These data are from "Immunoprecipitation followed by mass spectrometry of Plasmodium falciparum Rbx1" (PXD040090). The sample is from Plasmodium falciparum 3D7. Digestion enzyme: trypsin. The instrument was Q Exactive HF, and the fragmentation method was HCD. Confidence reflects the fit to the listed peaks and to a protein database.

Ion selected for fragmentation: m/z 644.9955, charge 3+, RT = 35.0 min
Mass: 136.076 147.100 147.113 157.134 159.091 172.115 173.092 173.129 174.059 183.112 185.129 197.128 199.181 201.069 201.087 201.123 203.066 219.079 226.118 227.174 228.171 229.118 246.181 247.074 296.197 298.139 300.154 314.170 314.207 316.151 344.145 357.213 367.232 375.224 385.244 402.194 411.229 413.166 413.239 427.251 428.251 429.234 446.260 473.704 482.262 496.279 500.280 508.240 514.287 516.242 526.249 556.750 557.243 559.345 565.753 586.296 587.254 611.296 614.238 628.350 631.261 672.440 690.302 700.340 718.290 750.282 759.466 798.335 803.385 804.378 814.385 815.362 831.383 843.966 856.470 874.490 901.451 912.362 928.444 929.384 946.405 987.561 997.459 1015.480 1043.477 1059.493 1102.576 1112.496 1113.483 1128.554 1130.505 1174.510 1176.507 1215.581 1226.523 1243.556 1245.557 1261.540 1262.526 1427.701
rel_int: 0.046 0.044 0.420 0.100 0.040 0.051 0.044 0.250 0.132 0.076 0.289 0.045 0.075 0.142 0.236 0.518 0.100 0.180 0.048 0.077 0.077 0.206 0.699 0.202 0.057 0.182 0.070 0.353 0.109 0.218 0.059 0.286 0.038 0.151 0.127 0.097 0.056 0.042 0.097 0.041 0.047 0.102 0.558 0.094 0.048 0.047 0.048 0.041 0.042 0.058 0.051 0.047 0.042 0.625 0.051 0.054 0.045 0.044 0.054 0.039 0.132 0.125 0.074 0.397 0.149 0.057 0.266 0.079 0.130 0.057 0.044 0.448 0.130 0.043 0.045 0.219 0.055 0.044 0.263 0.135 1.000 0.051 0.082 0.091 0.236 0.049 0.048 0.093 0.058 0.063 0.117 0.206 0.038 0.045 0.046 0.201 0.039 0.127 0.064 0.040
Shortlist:
1) MDNSRNLDLDSIIAEVK - 99%
PTMs: none
Theoretical neutral mass: 1931.9622 Da
Mass error: +1.3 ppm
Matched intensity: 70%
Organism: Homo sapiens
Observed mass: 1931.965 Da
Order not shown by the fragments: N3-N6
Peaks accounted for: 147.113 [y1+], 157.134 [int(IA-CO)], 173.092 [int(AE-CO)], 173.129 [int(SI-CO)], 183.112 [int(SI-H2O)], 185.129 [int(IA)], 199.181 [int(II-CO)], 201.087 [int(AE)], 201.123 [int(SI)], 203.066 [int(DS)], 219.079 [a2+], 227.174 [int(II)], 228.171 [y2-H2O+], 229.118 [int(LD)], 246.181 [y2+], 247.074 [b2+], 296.197 [int(SII-H2O)], 298.139 [int(LDS-H2O)], 300.154 [int(AEV)], 314.170 [int(IAE)], 314.207 [int(SII)], 316.151 [int(LDS)], 344.145 [int(DLD)], 357.213 [y3-H2O+], 375.224 [y3+], 385.244 [int(SIIA)], 413.239 [int(IAEV)], 428.251 [y4-H2O+], 429.234 [y4-NH3+], 446.260 [y4+], 473.704 [b8++], 559.345 [y5+], 672.440 [y6+], 690.302 [a6+], 718.290 [b6+], 759.466 [y7+], 803.385 [a7+], 831.383 [b7+], 843.966 [y15++], 856.470 [y8-H2O+], 874.490 [y8+], 901.451 [y16++], 929.384 [b8-NH3+], 946.405 [b8+], 987.561 [y9+], 1059.493 [b9+], 1174.510 [b10+], 1243.556 [b11-H2O+], 1261.540 [b11+]